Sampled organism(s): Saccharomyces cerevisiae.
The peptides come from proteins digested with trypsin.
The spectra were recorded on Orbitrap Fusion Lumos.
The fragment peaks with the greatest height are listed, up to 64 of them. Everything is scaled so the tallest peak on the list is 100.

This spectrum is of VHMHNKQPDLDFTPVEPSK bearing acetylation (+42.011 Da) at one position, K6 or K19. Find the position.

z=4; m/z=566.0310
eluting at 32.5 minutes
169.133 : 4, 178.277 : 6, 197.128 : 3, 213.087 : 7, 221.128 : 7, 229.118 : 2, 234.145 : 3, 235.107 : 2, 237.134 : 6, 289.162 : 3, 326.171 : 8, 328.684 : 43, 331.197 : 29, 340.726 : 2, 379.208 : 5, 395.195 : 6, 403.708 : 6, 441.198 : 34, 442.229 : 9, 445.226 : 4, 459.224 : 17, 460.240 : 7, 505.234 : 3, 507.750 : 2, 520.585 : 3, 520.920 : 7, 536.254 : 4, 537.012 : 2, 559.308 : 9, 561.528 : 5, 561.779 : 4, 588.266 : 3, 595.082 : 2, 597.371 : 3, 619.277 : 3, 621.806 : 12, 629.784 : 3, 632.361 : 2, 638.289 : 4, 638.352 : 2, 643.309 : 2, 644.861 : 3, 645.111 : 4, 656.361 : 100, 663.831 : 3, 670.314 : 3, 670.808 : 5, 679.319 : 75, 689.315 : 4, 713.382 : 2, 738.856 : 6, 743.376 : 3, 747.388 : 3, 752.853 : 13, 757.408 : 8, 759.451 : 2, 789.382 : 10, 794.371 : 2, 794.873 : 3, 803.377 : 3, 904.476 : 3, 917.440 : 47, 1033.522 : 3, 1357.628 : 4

When tested against y6 at 656.361, b11^2+ at 679.319 and b7 at 917.440, the placement at K6 holds and the placement at K19 does not. The site turns out to be K6: VHMHNK[Acetyl]QPDLDFTPVEPSK.

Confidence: 0.99
Fragment ions: {"y2": 234.145, "y3": 331.197, "y4": 460.240, "y5": 559.308, "y6": 656.361, "y6^2+": 328.684, "y7": 757.408, "y7^2+": 379.208, "y8": 904.476, "b2": 237.134, "b4": 505.234, "b5": 619.277, "b6": 789.382, "b6^2+": 395.195, "b7": 917.440, "b7^2+": 459.224, "b8^2+": 507.750, "b10^2+": 621.806, "b11": 1357.628, "b11^2+": 679.319, "b12^2+": 752.853, "b13^2+": 803.377, "y4-18": 442.229, "y6-18": 638.352, "y12-18^2+": 663.831, "b11-18^2+": 670.314, "b11-17^2+": 670.808, "b13-18^2+": 794.371, "parent-18^4+": 561.528, "parent-17^4+": 561.779, "internal-PV-28": 169.133, "internal-PV": 197.128, "internal-PD": 213.087, "internal-DL": 229.118, "internal-PDL": 326.171, "internal-PDLD": 441.198, "internal-PDLDF": 588.266, "internal-PDLDFT": 689.315, "b13-18^2+ 13C": 794.873}